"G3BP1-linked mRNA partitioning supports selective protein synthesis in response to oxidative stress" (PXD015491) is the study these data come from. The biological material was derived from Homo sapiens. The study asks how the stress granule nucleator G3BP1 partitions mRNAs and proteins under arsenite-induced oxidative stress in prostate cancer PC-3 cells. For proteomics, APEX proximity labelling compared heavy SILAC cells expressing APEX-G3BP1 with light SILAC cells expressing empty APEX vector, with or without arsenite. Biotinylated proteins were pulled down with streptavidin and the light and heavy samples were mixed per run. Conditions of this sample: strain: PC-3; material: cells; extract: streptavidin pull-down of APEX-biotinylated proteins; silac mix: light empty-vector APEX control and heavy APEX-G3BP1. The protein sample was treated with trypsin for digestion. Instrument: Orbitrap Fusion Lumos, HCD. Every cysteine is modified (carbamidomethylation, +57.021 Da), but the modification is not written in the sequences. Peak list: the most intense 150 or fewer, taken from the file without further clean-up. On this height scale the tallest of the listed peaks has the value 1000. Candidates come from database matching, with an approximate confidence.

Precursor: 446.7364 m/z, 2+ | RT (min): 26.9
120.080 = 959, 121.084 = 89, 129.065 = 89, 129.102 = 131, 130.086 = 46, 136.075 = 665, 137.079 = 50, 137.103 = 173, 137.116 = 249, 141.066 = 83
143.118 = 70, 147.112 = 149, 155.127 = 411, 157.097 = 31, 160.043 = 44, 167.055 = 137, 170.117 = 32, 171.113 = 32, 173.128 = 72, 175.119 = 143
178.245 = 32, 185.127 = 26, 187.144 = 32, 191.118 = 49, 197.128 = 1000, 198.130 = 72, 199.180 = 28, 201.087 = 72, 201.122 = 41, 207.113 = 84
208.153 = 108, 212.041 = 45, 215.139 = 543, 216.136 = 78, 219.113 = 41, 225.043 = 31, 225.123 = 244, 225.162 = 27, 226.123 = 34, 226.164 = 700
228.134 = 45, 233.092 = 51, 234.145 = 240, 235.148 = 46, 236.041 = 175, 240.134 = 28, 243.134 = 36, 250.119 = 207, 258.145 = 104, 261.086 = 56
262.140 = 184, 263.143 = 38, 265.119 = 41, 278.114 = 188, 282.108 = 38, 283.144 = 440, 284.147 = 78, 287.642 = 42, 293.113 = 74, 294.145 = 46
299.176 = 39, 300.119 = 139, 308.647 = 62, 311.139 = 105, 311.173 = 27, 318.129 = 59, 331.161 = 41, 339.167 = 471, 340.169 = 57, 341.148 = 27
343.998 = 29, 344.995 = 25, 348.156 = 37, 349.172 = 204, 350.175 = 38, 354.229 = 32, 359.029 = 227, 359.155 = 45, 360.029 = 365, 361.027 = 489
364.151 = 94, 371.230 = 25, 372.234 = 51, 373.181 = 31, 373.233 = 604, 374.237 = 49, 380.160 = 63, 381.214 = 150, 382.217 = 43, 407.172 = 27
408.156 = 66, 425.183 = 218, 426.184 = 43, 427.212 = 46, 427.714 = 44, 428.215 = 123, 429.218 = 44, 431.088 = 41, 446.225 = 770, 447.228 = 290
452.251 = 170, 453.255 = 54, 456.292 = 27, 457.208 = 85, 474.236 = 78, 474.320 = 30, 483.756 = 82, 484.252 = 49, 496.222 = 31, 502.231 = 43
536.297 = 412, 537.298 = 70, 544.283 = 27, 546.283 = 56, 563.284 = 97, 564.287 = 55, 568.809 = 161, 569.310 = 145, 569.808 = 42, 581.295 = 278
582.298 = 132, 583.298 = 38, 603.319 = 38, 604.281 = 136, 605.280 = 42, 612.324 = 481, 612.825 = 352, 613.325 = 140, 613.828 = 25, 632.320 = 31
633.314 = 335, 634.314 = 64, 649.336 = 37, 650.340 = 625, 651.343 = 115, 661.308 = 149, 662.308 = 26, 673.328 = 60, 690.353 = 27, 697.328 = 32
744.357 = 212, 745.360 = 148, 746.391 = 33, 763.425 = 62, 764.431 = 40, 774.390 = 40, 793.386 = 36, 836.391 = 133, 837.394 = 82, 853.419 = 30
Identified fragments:
155.13 → y1
226.16 → y2
373.23 → y3
536.30 → y4
650.34 → y5
763.43 → y6
243.13 → b2
137.12 → y1-18
208.15 → y2-18
633.31 → y5-17
746.39 → y6-17
225.12 → b2-18
339.17 → b3-18
502.23 → b4-18
215.14 → a2
425.18 → internal NYF
496.22 → internal NYFA
120.08 → Imm-F
136.08 → Imm-Y
121.08 → Imm-F iso1
137.08 → Imm-Y iso1
340.17 → b3-18 iso1
374.24 → y3 iso1
426.18 → internal NYF iso1
537.30 → y4 iso1
634.31 → y5-17 iso1
651.34 → y5 iso1
764.43 → y6 iso1
Best hit: ELNYFAK[+8.0142]
Confidence: almost certain, 99%
Not ruled out: nothing close
Modified residues: a heavy SILAC label on K7
Molecular formula: C36[13C]6H61N7[15N]2O12
Precursor error: +0.1 ppm
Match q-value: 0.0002
Observed mass: 891.458 Da
Residues the ladder does not order: none